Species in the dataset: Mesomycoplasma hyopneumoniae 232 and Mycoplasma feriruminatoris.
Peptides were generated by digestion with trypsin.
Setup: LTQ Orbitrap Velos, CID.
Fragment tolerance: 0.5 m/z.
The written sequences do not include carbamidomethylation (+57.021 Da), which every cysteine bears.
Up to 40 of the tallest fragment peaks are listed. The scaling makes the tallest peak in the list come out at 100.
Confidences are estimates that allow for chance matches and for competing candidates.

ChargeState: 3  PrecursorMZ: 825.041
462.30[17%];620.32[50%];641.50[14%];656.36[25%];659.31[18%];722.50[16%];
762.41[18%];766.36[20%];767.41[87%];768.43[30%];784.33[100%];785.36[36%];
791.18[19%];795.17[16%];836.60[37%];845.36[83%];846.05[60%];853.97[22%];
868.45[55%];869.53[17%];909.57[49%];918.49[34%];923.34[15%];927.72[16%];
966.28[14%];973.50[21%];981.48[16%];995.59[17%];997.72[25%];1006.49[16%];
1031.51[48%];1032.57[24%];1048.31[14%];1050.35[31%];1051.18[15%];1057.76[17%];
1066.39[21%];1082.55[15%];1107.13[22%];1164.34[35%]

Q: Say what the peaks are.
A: 462.30 = y4, 620.32 = y6, 767.41 = y7, 868.45 = y8, 1031.51 = y9, 845.36 = y16++, 909.57 = y17++, 973.50 = y18++, 1066.39 = y20++, 656.36 = b6, 784.33 = b7, 995.59 = b9, 1082.55 = b10, 853.97 = b16++, 927.72 = b17++, 1006.49 = b19++, 1050.35 = b20++, 1164.34 = b22++, 766.36 = b7-H2O, 918.49 = b17-H2O++, 768.43 = y7 iso1, 785.36 = b7 iso1, 869.53 = y8 iso1, 1032.57 = y9 iso1

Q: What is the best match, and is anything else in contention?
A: DQVGQQQPNSSSGEYTFSASDLK
Confidence in the match: 99%
Other contenders: nothing close

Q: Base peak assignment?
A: It is b7 at m/z 784.33: the first 7 residues (DQVGQQQ), charge 1+.

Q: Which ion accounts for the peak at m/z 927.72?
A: The ion observed at m/z 927.72 is b17++. It represents the first 17 residues (DQVGQQQPNSSSGEYTF), charge 2+.